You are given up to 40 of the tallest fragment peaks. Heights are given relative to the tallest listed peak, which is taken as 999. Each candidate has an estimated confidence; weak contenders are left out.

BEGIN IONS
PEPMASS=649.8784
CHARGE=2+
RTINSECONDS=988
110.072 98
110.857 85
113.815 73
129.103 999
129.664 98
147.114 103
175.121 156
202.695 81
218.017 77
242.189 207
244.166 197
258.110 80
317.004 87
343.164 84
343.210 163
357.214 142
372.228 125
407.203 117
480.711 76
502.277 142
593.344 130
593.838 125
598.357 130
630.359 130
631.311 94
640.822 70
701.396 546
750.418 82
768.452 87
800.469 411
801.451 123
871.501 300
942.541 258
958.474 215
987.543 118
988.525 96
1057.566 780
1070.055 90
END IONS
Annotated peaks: y1 +R (175.121), y5 (630.359), y6 +A (701.396), y7 +V (800.469), y8 +A (871.501), y9 +A (942.541), y10 +D (1057.566), b2 +LK (242.189), b3 +D (357.214), b6 +AAV (598.357), internal QE (258.110)
Hits:
#1 LKDAAVAVVQER, probability 99%
PTMs: none
Molecular formula: C56H99N17O18
Monoisotopic mass: 1297.7354 Da
Precursor mass error: +5.3 ppm
Share of listed intensity explained: 45%
Backbone bonds with an ion: 7 of 11
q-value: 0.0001
From protein: Formiminotetrahydrofolate cyclodeaminase (SAMN02745219_02209, A0A1M6I5P9)
Precursor neutral mass: 1297.742 Da

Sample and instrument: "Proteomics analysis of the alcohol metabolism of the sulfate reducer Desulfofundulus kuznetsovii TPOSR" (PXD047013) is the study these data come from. Sample source (organism): Desulfofundulus sp. TPOSR. Digestion protease: trypsin. MS2 spectra: HCD, acquired on Orbitrap Exploris 480.